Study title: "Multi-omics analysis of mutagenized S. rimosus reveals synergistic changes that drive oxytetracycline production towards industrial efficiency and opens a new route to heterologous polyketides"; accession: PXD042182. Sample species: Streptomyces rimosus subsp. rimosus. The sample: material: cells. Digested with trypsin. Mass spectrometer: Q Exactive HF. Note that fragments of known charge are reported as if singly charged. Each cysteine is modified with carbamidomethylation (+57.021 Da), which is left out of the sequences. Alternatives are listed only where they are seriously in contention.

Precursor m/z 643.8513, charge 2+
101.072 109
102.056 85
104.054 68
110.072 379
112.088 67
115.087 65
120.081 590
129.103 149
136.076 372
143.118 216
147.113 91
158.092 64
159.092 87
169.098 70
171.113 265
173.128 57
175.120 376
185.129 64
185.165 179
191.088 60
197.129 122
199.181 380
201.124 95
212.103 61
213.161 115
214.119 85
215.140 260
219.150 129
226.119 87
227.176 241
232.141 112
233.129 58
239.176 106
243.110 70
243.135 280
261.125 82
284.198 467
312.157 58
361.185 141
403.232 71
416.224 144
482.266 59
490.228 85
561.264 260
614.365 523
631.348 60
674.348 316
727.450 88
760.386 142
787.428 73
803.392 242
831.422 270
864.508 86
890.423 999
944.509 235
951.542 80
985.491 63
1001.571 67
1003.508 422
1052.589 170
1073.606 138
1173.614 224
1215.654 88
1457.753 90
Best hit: IGLLSELAEEGR (99%)
Modified residues: none; Calculated monoisotopic mass: 1285.6878 Da; Precursor error: +0.2 ppm; Matched intensity: 39%; Backbone bonds with an ion: 11 of 11; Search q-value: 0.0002; From protein: 1,2-epoxyphenylacetyl-CoA isomerase (paaG1, A0ABY3YW63); Species: Streptomyces rimosus; Residues the ladder does not order: none
Assigned peaks:
- y8, 890.423
- b3, 284.198
- y9, 1003.508
- y1, 175.120
- y6, 674.348
- b2, 171.113
- y5, 561.264
- y7, 803.392
- y11, 1173.614
- a2, 143.118
- y3, 361.185
- y2, 232.141
- imm. E, 102.056
- y4, 490.228
- imm. R-NH3, 112.088
- y1-NH3, 158.092
- y9-H2O, 985.491